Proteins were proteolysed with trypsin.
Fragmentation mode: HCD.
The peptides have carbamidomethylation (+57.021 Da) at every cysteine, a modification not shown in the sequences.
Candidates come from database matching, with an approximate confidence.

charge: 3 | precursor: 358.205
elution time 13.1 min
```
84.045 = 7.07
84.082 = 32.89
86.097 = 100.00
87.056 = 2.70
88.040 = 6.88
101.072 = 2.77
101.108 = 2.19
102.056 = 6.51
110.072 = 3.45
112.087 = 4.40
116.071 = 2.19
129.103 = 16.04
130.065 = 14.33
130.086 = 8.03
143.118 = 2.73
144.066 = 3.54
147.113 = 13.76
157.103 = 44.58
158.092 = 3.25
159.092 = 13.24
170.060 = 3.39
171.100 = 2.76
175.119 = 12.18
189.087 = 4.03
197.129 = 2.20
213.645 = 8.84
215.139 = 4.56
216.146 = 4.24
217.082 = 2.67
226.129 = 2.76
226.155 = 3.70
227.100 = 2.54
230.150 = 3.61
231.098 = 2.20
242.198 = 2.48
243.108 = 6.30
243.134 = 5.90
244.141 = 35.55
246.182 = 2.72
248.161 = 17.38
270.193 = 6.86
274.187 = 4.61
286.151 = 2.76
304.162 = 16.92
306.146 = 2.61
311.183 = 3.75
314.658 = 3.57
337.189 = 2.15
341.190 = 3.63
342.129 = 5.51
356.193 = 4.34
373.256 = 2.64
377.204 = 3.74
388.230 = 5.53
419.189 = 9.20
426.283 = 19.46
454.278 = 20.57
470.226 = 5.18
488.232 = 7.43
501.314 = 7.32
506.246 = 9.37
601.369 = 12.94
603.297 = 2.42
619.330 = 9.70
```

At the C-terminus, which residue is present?
It is lysine (K).

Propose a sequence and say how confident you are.
RSPILEETK
How sure: 99%

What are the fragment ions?
imm E-H2O 84.045 | imm K-NH3 84.082 | imm L/I 86.097 | imm K 101.108 | imm E 102.056 | imm R-NH3 112.087 | y2-NH3++ 116.071 | y1-H2O 129.103 | y1-NH3 130.086 | y1 147.113 | b3++ 171.100 | int(LE-CO) 215.139 | a2 216.146 | b2-H2O 226.129 | y2-H2O 230.150 | int(ET) 231.098 | int(LE) 243.134 | b2 244.141 | y2 248.161 | b3 341.190 | y3 377.204 | a4 426.283 | b4 454.278 | y4-H2O 488.232 | y4 506.246 | y5 619.330

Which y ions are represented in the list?
y1, y2, y3, y4 and y5.

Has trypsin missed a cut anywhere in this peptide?
1, on the C-terminal side of R1.

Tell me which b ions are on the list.
b2, b3 and b4.

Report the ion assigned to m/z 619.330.
Assignment for m/z 619.330: y5, i.e. the last 5 residues (LEETK), charge 1+.